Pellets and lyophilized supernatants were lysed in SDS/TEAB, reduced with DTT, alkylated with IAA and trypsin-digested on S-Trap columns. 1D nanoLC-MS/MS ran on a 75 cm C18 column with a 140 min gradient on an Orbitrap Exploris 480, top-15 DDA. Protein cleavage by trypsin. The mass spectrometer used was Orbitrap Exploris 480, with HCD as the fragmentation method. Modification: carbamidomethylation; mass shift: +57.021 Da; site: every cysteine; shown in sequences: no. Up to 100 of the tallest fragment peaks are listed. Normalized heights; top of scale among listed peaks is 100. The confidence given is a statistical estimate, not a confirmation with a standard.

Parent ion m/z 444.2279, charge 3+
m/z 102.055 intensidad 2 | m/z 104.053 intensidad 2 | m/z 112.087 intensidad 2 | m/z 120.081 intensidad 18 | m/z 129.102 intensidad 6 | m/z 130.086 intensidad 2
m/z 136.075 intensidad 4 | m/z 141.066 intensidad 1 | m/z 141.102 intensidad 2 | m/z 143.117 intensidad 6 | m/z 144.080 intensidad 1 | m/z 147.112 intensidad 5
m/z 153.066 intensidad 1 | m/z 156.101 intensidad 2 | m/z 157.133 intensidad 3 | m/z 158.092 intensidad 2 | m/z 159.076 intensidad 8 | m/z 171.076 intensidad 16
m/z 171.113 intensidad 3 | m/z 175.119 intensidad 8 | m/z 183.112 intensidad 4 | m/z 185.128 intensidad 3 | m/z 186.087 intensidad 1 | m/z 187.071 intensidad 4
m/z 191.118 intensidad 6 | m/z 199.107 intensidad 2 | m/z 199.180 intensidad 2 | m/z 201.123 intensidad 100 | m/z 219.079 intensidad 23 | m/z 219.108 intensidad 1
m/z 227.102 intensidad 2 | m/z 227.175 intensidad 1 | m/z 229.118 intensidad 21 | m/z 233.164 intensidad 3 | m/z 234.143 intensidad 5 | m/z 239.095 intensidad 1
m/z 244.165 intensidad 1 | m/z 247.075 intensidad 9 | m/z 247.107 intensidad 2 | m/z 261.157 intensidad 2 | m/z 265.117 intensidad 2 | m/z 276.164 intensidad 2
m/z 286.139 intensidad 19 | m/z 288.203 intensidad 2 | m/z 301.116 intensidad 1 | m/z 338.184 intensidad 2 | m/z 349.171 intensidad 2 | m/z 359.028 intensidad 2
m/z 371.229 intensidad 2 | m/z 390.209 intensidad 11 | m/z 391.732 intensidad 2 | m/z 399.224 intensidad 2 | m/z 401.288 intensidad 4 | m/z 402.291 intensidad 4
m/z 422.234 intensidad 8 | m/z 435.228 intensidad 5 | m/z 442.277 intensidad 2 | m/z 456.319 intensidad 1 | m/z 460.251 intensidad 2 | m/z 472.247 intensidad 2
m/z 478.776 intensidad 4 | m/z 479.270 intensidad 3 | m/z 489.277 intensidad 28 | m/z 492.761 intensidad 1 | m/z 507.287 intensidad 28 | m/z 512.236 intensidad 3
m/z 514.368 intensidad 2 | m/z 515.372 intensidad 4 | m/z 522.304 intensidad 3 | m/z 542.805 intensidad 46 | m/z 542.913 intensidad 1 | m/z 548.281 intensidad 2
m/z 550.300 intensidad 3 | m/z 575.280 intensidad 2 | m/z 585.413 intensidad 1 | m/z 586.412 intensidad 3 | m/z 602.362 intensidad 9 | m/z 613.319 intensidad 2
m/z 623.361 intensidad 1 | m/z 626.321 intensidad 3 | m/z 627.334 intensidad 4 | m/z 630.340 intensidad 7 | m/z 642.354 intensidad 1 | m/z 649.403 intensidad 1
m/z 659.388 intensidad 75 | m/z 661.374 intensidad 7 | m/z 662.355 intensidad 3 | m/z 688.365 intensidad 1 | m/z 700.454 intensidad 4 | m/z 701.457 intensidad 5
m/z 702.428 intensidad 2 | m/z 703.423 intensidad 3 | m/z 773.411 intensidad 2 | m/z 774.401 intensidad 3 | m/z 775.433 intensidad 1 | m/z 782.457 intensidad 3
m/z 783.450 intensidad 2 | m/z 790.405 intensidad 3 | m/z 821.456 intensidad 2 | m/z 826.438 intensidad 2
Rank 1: DMAGIGRPGMLGR (99%)
Monoisotopic mass: 1329.6646 Da; Error: -2.0 ppm; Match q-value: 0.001; Observed mass: 1329.662 Da; Order not shown by the fragments: D1-M2, G6-R7, P8-G12
Annotated peaks:
104.053 imm. M
112.087 imm. R-NH3
158.092 y1-NH3
175.119 y1
219.079 a2
247.075 b2
422.234 y8++
478.776 y9++
507.287 y10++
542.805 y11++
630.340 y6
826.438 y8-NH3
Looks chimeric with: DLGLVNTR (2+, m/z 444.25): b2 229.118, y2 276.164, b3 286.139, y3 390.209, b4 399.224, y4 489.277, y5 602.362